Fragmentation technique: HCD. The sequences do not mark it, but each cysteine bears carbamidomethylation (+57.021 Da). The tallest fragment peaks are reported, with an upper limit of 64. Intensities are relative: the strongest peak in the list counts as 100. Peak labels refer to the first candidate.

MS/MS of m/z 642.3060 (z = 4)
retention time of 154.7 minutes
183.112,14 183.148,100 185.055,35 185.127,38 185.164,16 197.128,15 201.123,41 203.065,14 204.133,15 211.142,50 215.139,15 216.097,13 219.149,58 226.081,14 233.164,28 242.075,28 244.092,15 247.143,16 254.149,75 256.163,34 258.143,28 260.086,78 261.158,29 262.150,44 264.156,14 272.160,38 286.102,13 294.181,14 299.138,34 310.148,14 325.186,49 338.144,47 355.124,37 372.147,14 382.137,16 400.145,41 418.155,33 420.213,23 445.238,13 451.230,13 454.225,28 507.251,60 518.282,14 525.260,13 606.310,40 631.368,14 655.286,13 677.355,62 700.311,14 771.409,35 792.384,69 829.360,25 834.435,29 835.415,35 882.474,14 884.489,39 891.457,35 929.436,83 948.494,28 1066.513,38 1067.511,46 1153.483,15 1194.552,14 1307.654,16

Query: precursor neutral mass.
Taking the proton mass 1.00728 off the m/z and then multiplying by 4 gives 2565.195 Da.

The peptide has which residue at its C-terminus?
R, that is, arginine.

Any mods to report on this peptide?
Yes, this peptide carries oxidation on M11.

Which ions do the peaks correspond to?
y2 +SR: 262.150
y4 +GT: 420.213
y5 +S: 507.251
y6 +V: 606.310
y7 +A: 677.355
y8 +D: 792.384
y9 +H: 929.436
y10 +H: 1066.513
y11 +Q: 1194.552
y12 +L: 1307.654
b3 +SGD: 260.086
b5 +SA: 418.155
b3-H2O: 242.075
b5-H2O: 400.145
int AVS: 258.143
int PLN: 325.186
int PLNE: 454.225
int PLNEA: 525.260
y10 M+1: 1067.511

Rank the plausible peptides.
SGDSAPLNEAM[+15.9949]AVLQHHDAVSGTSR
Certainty: very high
Lower-ranked matches: none found

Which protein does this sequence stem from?
Lysosomal alpha-mannosidase (MAN2B1, O00754), residues 430 to 454.

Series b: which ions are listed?
b3 and b5.

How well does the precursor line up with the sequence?
The calculated m/z comes out at 642.3042, for an error of +2.8 ppm.

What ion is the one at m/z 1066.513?
That's y10 at m/z 1066.513, in other words the last 10 residues (HHDAVSGTSR), charge 1+.